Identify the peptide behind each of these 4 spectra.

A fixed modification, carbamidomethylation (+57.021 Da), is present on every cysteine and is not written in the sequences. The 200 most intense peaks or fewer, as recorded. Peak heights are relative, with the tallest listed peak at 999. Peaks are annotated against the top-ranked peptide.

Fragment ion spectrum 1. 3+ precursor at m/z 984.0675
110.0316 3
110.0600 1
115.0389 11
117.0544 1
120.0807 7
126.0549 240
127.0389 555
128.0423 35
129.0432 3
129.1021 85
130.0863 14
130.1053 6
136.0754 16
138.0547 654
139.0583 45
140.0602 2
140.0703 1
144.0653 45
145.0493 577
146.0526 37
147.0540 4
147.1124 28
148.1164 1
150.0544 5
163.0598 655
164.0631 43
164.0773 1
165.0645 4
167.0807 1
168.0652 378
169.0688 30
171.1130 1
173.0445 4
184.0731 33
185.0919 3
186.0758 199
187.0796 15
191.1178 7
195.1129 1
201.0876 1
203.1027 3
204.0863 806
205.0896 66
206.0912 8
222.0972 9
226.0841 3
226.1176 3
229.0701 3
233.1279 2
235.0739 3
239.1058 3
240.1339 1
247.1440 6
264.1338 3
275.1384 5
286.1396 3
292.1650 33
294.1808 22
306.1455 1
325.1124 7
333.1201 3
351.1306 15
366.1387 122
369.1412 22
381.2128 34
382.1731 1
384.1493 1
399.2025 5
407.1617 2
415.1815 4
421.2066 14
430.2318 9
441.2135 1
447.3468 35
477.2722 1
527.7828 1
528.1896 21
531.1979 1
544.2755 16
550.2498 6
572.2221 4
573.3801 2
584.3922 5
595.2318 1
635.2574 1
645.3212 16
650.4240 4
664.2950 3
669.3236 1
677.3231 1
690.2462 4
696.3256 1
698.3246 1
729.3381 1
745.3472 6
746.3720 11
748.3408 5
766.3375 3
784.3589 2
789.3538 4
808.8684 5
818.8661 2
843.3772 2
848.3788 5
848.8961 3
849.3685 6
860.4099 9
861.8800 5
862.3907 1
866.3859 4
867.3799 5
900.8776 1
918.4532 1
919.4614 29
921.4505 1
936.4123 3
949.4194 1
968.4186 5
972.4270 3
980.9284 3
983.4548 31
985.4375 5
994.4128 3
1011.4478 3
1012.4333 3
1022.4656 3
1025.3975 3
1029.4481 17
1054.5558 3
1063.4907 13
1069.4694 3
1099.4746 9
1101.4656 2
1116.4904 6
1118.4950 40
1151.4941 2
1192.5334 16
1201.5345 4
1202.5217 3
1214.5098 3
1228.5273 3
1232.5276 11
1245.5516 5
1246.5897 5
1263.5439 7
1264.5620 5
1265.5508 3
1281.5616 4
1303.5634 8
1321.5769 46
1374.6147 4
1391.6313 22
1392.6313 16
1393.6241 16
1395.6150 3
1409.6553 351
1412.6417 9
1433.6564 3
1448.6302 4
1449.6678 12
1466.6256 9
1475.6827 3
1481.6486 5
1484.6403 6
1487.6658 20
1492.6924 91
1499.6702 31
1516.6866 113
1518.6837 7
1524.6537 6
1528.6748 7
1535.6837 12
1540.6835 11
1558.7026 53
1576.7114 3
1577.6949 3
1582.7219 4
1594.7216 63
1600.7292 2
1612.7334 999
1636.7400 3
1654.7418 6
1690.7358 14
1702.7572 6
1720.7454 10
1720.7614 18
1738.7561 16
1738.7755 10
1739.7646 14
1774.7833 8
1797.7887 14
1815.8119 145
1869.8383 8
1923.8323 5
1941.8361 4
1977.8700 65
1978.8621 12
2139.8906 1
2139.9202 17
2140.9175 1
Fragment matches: y1 +K at 147.1124; y2 +F at 294.1808; y3 +S at 381.2128; y4 +Y at 544.2755; y5 +T at 645.3212; y6 +T at 746.3720; y9 +EEN at 1118.4950; b2 +YK at 292.1650; b3 +E at 421.2066; b8 at 1029.4481; y1-H2O at 129.1021; y1-NH3 at 130.0863; oxonium HexNAc fragment at 138.0547; oxonium HexNAc fragment at 144.0653; oxonium HexNAc-2H2O at 168.0652; oxonium HexNAc-H2O at 186.0758; oxonium HexNAc at 204.0863; oxonium HexHexNAc at 366.1387; oxonium Hex2HexNAc at 528.1896; Y0 at 1409.6553; Y1 at 1612.7334; Y2 at 1815.8119; Y3 at 1977.8700; Y4 at 2139.9202; int TT-H2O at 185.0919; int TT at 203.1027; immonium Y at 136.0754; y1-H2O M+1 at 130.1053; oxonium HexNAc fragment M+1 at 139.0583; oxonium HexNAc fragment M+2 at 140.0602; y1 M+1 at 148.1164; oxonium HexNAc-2H2O M+1 at 169.0688; oxonium HexNAc-H2O M+1 at 187.0796; oxonium HexNAc M+1 at 205.0896; oxonium HexNAc M+2 at 206.0912; Y3 M+1 at 1978.8621; Y4 M+1 at 2140.9175
First choice: YKEEN(HexNAc2Hex7)TTYSFK
Confidence in the match: 90%
Modified residues: an N-glycan of composition HexNAc2Hex7 on N5
Mass error: +0.4 ppm
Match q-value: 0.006
Taxon: Spodoptera frugiperda

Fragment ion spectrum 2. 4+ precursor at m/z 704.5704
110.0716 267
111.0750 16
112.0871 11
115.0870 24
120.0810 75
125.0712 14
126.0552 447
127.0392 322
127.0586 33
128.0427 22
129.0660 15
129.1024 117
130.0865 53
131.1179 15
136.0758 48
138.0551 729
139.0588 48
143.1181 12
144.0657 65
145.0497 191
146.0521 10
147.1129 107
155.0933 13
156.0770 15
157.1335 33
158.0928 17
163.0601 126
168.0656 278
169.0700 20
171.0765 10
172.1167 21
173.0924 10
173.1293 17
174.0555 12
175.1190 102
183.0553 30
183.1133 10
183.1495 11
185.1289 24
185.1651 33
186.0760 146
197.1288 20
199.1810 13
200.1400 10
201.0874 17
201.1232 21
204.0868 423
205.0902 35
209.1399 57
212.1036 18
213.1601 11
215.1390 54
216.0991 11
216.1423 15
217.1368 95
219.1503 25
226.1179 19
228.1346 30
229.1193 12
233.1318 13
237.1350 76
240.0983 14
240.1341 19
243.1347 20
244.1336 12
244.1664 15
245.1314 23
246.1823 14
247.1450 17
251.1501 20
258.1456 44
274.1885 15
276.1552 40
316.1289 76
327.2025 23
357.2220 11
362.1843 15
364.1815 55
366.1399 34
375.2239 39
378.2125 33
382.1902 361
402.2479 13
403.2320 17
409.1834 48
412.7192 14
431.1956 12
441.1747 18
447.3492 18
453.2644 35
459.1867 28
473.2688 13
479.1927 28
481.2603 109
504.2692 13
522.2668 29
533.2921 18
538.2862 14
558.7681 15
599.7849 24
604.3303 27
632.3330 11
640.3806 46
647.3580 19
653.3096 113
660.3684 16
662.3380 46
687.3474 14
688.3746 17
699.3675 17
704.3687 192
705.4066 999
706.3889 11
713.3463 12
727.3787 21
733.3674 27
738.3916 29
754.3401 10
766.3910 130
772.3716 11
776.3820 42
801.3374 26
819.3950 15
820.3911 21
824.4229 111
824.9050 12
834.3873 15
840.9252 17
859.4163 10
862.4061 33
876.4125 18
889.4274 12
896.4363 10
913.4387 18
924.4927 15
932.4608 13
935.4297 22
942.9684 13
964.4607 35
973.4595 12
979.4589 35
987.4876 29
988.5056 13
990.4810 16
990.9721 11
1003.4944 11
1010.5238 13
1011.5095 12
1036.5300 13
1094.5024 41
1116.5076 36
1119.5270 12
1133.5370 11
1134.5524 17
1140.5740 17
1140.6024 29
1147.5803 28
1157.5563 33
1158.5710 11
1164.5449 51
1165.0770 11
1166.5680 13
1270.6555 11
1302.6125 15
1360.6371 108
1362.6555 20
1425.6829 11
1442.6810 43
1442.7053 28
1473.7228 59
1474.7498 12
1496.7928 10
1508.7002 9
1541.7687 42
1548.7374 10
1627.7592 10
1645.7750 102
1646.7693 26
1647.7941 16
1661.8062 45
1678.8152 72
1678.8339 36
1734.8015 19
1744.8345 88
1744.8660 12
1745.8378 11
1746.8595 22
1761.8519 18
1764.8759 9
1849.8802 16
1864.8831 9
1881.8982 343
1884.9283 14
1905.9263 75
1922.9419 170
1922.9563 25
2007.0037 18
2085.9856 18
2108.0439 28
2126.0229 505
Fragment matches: y1 +K at 147.1129; y2 +E at 276.1552; y3 +V at 375.2239; y6 +GTE at 662.3380; y7 +N at 776.3820; y10 +PFH at 1157.5563; y13 +GDL at 1442.6810; y14 +V at 1541.7687; y15 +H at 1678.8152; b2 +MI at 245.1314; b3 +H at 382.1902; b4 +V at 481.2603; b6 +GD at 653.3096; b7 +L at 766.3910; b10 +PFH at 1147.5803; y1-H2O at 129.1024; y1-NH3 at 130.0865; y2-H2O at 258.1456; y15-NH3 at 1661.8062; b3-H2O at 364.1815; a2 at 217.1368; a4 at 453.2644; a7 at 738.3916; oxonium HexNAc fragment at 138.0551; oxonium HexNAc fragment at 144.0657; oxonium HexNAc-2H2O at 168.0656; oxonium HexNAc-H2O at 186.0760; oxonium HexNAc at 204.0868; oxonium HexHexNAc at 366.1399; Y0 at 1922.9419; Y1 at 2126.0229; int DL-CO at 201.1232; int HV-CO at 209.1399; int DL at 229.1193; int HV at 237.1350; int IH at 251.1501; int HVGD at 409.1834; immonium H at 110.0716; immonium F at 120.0810; immonium H M+1 at 111.0750; oxonium HexNAc fragment M+1 at 139.0588; oxonium HexNAc-2H2O M+1 at 169.0700; oxonium HexNAc M+1 at 205.0902
First choice: MIHVGDLPFHN(HexNAc2Hex3)GTEVEK
Confidence in the match: 90%
Modified residues: an N-glycan of composition HexNAc2Hex3 on N11
Mass error: -0.1 ppm
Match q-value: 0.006

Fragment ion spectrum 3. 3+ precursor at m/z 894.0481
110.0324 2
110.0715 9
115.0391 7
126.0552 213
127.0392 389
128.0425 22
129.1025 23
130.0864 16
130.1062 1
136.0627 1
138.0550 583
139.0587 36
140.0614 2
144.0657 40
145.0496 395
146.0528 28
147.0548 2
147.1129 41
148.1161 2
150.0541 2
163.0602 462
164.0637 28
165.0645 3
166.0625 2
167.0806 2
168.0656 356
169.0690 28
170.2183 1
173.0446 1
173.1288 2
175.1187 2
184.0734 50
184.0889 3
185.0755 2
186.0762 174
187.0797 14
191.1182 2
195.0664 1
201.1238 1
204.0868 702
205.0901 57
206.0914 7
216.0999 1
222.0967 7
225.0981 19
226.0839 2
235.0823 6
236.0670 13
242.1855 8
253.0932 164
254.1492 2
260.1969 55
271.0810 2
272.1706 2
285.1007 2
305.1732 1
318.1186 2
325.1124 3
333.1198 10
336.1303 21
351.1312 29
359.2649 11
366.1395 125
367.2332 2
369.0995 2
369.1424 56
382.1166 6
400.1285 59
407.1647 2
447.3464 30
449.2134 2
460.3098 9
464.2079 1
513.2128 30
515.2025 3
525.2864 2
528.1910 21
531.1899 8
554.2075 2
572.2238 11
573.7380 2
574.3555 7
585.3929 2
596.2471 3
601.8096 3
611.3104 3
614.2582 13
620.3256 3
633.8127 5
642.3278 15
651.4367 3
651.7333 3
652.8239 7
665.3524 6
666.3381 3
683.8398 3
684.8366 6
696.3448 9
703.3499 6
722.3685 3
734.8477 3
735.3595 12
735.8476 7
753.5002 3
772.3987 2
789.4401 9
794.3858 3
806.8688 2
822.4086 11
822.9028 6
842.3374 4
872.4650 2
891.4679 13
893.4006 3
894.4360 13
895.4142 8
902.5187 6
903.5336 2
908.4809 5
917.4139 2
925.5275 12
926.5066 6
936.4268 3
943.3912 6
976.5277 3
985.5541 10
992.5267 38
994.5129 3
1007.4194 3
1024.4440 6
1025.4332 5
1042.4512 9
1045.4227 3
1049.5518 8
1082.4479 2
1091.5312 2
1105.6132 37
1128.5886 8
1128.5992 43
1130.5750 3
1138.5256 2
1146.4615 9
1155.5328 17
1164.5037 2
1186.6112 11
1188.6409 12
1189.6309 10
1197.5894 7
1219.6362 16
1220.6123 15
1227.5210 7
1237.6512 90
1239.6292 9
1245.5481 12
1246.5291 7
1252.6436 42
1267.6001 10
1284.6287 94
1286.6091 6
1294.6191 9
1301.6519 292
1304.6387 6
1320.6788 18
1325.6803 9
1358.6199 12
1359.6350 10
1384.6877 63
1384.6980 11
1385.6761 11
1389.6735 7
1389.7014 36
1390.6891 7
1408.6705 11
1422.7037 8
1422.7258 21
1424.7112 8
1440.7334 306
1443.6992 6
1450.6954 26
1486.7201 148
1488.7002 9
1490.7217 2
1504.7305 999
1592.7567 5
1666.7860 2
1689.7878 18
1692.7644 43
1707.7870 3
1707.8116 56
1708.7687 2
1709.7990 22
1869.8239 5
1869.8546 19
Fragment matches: y1 +K at 147.1129; y2 +L at 260.1969; y3 +V at 359.2649; b2 +DH at 253.0932; b3 +M(ox) at 400.1285; b4 +I at 513.2128; b5 +T at 614.2582; y1-H2O at 129.1025; y1-NH3 at 130.0864; y2-H2O at 242.1855; b3-CH4SO at 336.1303; b4-CH4SO at 449.2134; a2 at 225.0981; oxonium HexNAc fragment at 138.0550; oxonium HexNAc fragment at 144.0657; oxonium HexNAc-2H2O at 168.0656; oxonium HexNAc-H2O at 186.0762; oxonium HexNAc at 204.0868; oxonium HexHexNAc at 366.1395; oxonium Hex2HexNAc at 528.1910; Y0 at 1301.6519; Y1 at 1504.7305; Y2 at 1707.8116; Y3 at 1869.8546; int TV-CO at 173.1288; int TV at 201.1238; int TN at 216.0999; int HM(ox) at 285.1007; y1-H2O M+1 at 130.1062; oxonium HexNAc fragment M+1 at 139.0587; oxonium HexNAc fragment M+2 at 140.0614; y1 M+1 at 148.1161; oxonium HexNAc-2H2O M+1 at 169.0690; oxonium HexNAc-H2O M+1 at 187.0797; oxonium HexNAc M+1 at 205.0901; oxonium HexNAc M+2 at 206.0914
First choice: DHM(ox)ITN(HexNAc2Hex6)NTVLK
Confidence in the match: 90%
Modified residues: oxidation on M3 and an N-glycan of composition HexNAc2Hex6 on N6
Mass error: +0.8 ppm
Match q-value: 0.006

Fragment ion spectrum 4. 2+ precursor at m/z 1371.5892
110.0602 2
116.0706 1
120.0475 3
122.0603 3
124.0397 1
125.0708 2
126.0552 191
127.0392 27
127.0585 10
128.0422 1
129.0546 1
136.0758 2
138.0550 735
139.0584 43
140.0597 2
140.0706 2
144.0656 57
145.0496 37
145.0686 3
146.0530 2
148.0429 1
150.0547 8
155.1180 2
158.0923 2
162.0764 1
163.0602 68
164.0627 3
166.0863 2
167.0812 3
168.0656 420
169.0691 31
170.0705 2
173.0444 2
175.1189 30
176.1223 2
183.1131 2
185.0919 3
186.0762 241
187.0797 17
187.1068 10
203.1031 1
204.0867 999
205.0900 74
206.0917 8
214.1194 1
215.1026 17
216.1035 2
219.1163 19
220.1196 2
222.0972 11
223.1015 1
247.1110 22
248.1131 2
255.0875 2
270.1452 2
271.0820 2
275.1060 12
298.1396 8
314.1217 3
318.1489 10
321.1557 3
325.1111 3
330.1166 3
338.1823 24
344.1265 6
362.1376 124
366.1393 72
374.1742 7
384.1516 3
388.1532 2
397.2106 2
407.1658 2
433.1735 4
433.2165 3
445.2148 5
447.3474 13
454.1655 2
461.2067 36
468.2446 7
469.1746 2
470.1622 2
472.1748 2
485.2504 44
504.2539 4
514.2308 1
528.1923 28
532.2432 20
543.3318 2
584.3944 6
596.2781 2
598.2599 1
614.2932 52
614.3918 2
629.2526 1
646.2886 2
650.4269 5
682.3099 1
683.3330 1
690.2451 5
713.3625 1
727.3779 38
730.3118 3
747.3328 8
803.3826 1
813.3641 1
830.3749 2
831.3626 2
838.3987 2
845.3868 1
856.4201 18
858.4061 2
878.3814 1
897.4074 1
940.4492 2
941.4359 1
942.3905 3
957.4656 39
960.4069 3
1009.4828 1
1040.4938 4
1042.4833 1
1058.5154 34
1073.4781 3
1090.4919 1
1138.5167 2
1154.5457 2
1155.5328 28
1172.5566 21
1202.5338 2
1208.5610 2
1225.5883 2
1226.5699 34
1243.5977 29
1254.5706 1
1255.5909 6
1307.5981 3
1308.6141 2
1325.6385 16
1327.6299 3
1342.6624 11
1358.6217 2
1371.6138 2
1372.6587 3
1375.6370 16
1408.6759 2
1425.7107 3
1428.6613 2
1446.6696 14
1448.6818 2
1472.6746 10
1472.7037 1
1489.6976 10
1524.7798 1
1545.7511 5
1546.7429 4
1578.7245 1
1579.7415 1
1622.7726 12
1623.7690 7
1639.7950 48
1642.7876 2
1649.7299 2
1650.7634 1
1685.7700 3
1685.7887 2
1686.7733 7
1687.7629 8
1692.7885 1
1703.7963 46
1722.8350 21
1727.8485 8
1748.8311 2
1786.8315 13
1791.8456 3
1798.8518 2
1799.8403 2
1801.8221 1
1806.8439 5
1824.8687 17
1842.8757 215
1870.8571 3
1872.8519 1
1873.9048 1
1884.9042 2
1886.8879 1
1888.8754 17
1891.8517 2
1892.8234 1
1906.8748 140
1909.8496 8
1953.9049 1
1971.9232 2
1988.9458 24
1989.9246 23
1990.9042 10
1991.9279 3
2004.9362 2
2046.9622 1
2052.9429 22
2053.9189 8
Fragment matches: y1 +R at 175.1189; y2 +Y at 338.1823; y3 +F at 485.2504; y4 +E at 614.2932; y5 +I at 727.3779; y6 +E at 856.4201; y7 +T at 957.4656; y8 +T at 1058.5154; y9 +N at 1172.5566; y10 +A at 1243.5977; y11 +V at 1342.6624; b2 +DV at 215.1026; b3 +M(ox) at 362.1376; b4 +V at 461.2067; b5 +A at 532.2432; y4-H2O at 596.2781; y9-NH3 at 1155.5328; y10-NH3 at 1226.5699; y11-NH3 at 1325.6385; b3-CH4SO at 298.1396; b4-CH4SO at 397.2106; b5-CH4SO at 468.2446; b7-CH4SO at 683.3330; a2 at 187.1068; oxonium HexNAc fragment at 138.0550; oxonium HexNAc fragment at 144.0656; oxonium HexNAc-2H2O at 168.0656; oxonium HexNAc-H2O at 186.0762; oxonium HexNAc at 204.0867; oxonium HexHexNAc at 366.1393; oxonium Hex2HexNAc at 528.1923; Y0 at 1703.7963; Y1 at 1906.8748; Y1+Fuc at 2052.9429; int TT-H2O at 185.0919; int TT at 203.1031; int VM(ox)-CO at 219.1163; int VM(ox) at 247.1110; int M(ox)VA at 318.1489; oxonium HexNAc fragment M+1 at 139.0584; oxonium HexNAc fragment M+2 at 140.0597; oxonium HexNAc fragment M+1 at 145.0686; oxonium HexNAc-2H2O M+1 at 169.0691; oxonium HexNAc-2H2O M+2 at 170.0705; y1 M+1 at 176.1223; oxonium HexNAc-H2O M+1 at 187.0797; oxonium HexNAc M+1 at 205.0900; oxonium HexNAc M+2 at 206.0917; b2 M+1 at 216.1035; int VM(ox)-CO M+1 at 220.1196; int VM(ox) M+1 at 248.1131
First choice: DVM(ox)VAN(HexNAc2Hex3Fuc1)TTEIEFYR
Confidence in the match: 90%
Modified residues: oxidation on M3 and an N-glycan of composition HexNAc2Hex3Fuc1 on N6
Mass error: +0.5 ppm
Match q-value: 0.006
Taxon: Spodoptera frugiperda

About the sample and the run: Species listed for the study: Spodoptera frugiperda and Trichoplusia ni. Proteins were subjected to digestion with trypsin. Fragment m/z values are singly charged equivalents where a charge could be assigned, and as recorded otherwise.